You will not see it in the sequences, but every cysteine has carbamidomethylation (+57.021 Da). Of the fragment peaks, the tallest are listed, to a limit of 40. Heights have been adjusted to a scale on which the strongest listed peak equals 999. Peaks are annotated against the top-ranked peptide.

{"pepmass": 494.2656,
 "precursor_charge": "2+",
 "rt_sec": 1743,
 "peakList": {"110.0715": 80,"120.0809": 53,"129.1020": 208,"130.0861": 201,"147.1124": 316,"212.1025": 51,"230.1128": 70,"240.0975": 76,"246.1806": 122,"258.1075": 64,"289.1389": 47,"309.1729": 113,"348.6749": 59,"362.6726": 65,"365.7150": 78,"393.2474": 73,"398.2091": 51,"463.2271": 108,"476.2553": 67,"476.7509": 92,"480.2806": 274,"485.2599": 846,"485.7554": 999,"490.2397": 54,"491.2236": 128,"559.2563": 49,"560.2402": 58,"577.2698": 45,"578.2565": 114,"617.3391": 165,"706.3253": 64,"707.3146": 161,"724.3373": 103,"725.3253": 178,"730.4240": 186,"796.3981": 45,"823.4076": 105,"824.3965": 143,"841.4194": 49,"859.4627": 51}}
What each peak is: 147.1124 = y1 +K | 246.1806 = y2 +V | 393.2474 = y3 +F | 480.2806 = y4 +S | 617.3391 = y5 +H | 309.1729 = y5 2+ | 730.4240 = y6 +L | 365.7150 = y6 2+ | 859.4627 = y7 +E | 258.1075 = b2 +QE | 841.4194 = b7 | 129.1020 = y1-H2O | 130.0861 = y1-NH3 | 240.0975 = b2-H2O | 490.2397 = b4-H2O | 491.2236 = b4-NH3 | 577.2698 = b5-H2O | 578.2565 = b5-NH3 | 289.1389 = b5-H2O 2+ | 724.3373 = b6-H2O | 725.3253 = b6-NH3 | 362.6726 = b6-H2O 2+ | 823.4076 = b7-H2O | 824.3965 = b7-NH3 | 230.1128 = a2 | 485.2599 = p-H2O 2+ | 485.7554 = p-NH3 2+ | 110.0715 = imm(H) | 120.0809 = imm(F)
Top hit: QELHSFVK
Probability correct: 0.99
Modified residues: none
Chemical formula: C45H70N12O13
Monoisotopic mass: 986.5185 Da
Precursor mass error: -1.9 ppm
Share of listed intensity explained: 86%
Bond coverage: 7 of 7
Observed mass: 986.517 Da

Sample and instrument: Sample origin: Homo sapiens. The peptides result from digestion with trypsin. Fragmented using HCD.